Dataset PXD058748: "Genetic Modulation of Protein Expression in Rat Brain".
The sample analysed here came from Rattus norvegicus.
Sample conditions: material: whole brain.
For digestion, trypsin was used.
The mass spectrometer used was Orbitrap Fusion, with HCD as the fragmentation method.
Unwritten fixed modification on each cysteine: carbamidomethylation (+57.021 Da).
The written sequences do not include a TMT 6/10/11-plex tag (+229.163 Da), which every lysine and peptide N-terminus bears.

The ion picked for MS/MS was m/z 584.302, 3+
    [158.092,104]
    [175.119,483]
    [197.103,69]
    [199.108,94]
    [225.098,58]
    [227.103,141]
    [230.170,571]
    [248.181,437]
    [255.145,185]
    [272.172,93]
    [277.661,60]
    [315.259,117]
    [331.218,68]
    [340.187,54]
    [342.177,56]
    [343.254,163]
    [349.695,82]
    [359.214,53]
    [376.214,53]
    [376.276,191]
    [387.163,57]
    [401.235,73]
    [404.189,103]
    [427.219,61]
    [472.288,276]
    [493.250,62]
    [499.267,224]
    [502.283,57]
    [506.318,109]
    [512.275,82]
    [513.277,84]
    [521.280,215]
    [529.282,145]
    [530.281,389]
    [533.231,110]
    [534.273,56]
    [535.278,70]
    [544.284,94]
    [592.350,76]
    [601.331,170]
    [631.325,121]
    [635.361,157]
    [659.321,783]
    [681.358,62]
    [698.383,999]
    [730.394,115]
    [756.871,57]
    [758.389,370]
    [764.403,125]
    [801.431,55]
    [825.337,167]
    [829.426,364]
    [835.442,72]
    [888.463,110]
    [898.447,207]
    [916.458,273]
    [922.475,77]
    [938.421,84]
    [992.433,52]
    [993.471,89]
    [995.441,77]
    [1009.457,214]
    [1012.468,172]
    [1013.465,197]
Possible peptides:
#1 GNEEVASHPELSPR (0.99)
Modifications: only the fixed ones; Formula: C71[13C]4H120N21[15N]O26; Matched intensity: 62%; Bond coverage: 11 of 13; Neutral mass: 1749.884 Da
Fragment annotation:
158.092 y1-NH3+
175.119 y1+
197.103 internal-SH-CO
199.108 internal-PE-CO
225.098 internal-SH
227.103 internal-PE
230.170 tag ion
255.145 y2-NH3+
272.172 y2+
340.187 internal-PEL
342.177 y3-NH3+
349.695 y6++
401.235 b2+
427.219 internal-PELS
472.288 y4+
502.283 a3+
530.281 b3+
601.331 y5+
631.325 a4+
659.321 b4+
681.358 y6-NH3+
698.383 y6+
730.394 a5+
758.389 b5+
801.431 a6+
829.426 b6+
835.442 y7+
888.463 a7+
898.447 b7-H2O+
916.458 b7+
922.475 y8+
Probable second peptide in the scan: IYEENDR (2+, m/z 584.30): y3+ 404.189, b2+ 506.318, y4+ 533.231, b3+ 635.361, b4+ 764.403, y6+ 825.337, b6+ 993.471